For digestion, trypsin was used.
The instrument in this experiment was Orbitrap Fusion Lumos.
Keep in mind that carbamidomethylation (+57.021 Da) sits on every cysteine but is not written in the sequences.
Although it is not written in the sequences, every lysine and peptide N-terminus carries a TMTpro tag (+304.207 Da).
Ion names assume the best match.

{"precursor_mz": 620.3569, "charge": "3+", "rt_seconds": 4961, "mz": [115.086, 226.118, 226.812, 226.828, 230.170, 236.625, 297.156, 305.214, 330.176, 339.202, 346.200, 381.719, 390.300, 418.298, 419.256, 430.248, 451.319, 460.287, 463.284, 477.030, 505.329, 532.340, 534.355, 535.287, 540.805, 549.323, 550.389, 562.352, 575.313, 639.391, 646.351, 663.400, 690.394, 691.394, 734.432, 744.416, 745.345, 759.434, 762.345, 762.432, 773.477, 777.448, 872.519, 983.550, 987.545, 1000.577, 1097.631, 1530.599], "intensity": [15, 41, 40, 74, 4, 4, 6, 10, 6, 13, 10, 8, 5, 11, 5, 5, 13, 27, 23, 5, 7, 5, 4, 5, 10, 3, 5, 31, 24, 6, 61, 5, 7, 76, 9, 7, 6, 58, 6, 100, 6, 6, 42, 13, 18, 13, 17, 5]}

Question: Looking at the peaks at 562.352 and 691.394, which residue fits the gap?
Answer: The gap amounts to 129.042; the matching residue is glutamate (E) at residue mass 129.043.

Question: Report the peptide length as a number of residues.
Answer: Number of residues: 15.

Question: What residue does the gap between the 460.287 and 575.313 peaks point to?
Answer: Peak-to-peak difference 115.026; matches aspartate (D), residue mass 115.027.

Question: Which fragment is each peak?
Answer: b5 762.43 | b4 691.39 | y6 646.35 | y7 759.43 | y8 872.52 | int. PQ 226.12 | b3 562.35 | y4 460.29 | y5 575.31 | b2 463.28 | b7 987.55 | y10 1097.63 | int. PQL 339.20 | y9 1000.58 | y9-NH3 983.55 | y10-NH3²⁺ 540.81 | whole tag 305.21 | a5 734.43 | b5-H2O 744.42 | int. APQ 297.16 | y3-NH3 330.18 | a4 663.40 | a3 534.36 | y10²⁺ 549.32

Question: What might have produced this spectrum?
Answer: GTVEAPQLLADITAR (confidence 99%)

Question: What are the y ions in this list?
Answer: y4, y5, y6, y7, y8, y9 and y10.

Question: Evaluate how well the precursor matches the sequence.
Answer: The error is +0.2 ppm relative to the theoretical m/z of 620.3568.

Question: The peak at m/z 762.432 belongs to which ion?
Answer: The m/z 762.432 peak is b5, meaning the first 5 residues (GTVEA), charge 1+.

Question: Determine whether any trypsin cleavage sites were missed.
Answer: No.